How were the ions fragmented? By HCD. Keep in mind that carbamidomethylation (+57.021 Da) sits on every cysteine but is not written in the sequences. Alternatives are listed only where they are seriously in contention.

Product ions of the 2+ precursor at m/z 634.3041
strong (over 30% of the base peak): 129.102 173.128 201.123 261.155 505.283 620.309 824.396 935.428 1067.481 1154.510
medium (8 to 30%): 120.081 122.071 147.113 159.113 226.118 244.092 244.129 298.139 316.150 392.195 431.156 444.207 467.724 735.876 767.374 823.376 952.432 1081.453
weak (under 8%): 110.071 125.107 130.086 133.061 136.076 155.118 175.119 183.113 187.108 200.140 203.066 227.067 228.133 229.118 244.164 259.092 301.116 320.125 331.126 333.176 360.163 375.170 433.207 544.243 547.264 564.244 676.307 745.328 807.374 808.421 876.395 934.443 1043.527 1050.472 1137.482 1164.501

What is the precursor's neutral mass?
1266.594 Da, the result of (m/z minus 1.00728) times 2.

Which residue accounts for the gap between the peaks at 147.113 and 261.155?
The step is 114.042; asparagine (N) has residue mass 114.043 and matches it.

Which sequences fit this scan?
LSDQGFDLMNK (near certain)

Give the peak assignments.
120.08 immonium F | 129.10 y1-H2O | 130.09 y1-NH3 | 147.11 y1 | 173.13 a2 | 183.11 b2-H2O | 201.12 b2 | 203.07 internal SD | 229.12 internal DL | 244.09 internal DQ | 244.13 y2-NH3 | 261.16 y2 | 298.14 b3-H2O | 301.12 internal DQG | 316.15 b3 | 320.13 internal GFD | 331.13 internal SDQ | 375.17 y3-NH3 | 392.20 y3 | 433.21 internal GFDL | 444.21 b4 | 467.72 y8-H2O^2 | 505.28 y4 | 620.31 y5 | 767.37 y6 | 807.37 y7-NH3 | 824.40 y7 | 934.44 y8-H2O | 935.43 y8-NH3 | 1067.48 y9 | 1137.48 y10-NH3 | 1154.51 y10